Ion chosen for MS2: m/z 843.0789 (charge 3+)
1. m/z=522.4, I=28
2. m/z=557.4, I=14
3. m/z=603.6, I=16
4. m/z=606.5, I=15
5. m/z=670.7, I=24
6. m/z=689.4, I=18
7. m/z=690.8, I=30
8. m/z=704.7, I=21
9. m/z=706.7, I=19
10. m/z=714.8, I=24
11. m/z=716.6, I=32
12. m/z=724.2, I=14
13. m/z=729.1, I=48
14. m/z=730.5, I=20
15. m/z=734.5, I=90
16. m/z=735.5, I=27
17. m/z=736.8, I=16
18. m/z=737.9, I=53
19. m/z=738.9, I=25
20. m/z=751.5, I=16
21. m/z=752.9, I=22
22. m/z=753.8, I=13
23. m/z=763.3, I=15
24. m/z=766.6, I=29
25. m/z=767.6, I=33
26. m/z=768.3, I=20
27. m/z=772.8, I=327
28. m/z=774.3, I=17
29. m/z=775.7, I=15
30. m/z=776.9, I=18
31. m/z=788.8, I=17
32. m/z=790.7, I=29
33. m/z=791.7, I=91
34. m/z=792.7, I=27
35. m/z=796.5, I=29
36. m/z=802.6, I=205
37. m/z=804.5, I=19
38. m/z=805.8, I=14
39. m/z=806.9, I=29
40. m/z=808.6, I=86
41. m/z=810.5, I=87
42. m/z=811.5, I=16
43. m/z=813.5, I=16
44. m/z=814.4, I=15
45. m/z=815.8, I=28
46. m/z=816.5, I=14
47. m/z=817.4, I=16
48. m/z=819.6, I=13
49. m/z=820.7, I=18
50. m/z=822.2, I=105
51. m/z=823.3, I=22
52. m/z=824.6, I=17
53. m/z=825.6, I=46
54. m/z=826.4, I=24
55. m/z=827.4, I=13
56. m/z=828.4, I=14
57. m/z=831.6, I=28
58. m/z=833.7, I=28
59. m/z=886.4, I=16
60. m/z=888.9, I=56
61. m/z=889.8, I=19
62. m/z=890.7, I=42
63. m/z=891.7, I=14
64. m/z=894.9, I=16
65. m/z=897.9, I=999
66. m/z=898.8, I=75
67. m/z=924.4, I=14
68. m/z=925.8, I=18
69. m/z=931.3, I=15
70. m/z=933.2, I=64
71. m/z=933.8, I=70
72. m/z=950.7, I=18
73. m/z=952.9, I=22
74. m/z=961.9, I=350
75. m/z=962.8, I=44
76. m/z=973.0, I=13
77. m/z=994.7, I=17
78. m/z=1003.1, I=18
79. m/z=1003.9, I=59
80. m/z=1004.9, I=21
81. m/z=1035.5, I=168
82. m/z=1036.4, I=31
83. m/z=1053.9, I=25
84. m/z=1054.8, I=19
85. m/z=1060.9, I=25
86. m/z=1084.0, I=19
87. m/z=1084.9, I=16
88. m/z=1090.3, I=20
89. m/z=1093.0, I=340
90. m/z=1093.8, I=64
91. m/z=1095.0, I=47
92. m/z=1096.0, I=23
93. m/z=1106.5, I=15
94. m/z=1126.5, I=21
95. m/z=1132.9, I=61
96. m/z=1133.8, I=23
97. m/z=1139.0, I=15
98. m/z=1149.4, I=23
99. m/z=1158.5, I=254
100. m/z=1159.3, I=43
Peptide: VLMDM(+15.99)GAPYSNTVELVSFHSVSK (85%); else VLM(+15.99)DMGAPYSNTVELVSFHSVSK (10%)
Mass error: +0.6 ppm; Matched intensity: 58%; Observed mass: 2526.215 Da; Order not shown by the fragments: V1-L2, Y9-V13, F18-K23
Peak labels, assuming the first:
* 704.7 = y6
* 791.7 = y7
* 890.7 = y8
* 1003.9 = y9
* 1132.9 = y10
* 897.9 = y16(2+)
* 933.2 = y17(2+)
* 961.9 = y18(2+)
* 1035.5 = y19(2+)
* 1093.0 = y20(2+)
* 1158.5 = y21(2+)
* 772.8 = y21(3+)
* 734.5 = b7
* 831.6 = b8
* 716.6 = b7-H2O
* 810.5 = y22(3+) or b15-H2O(2+)
* 735.5 = b7 isotope
* 792.7 = y7 isotope
* 891.7 = y8 isotope
* 1004.9 = y9 isotope
* 1133.8 = y10 isotope

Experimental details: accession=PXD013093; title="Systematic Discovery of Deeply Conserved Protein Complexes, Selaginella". The sample derives from Selaginella moellendorffii. The sample: run type: fraction series; material: green tissue; extract: native protein extract, size exclusion chromatography; fraction: SEC fraction 26. Protease: trypsin. The instrument in this experiment was Orbitrap Fusion Lumos. Low-resolution MS/MS; allow 0.5 m/z on fragment masses.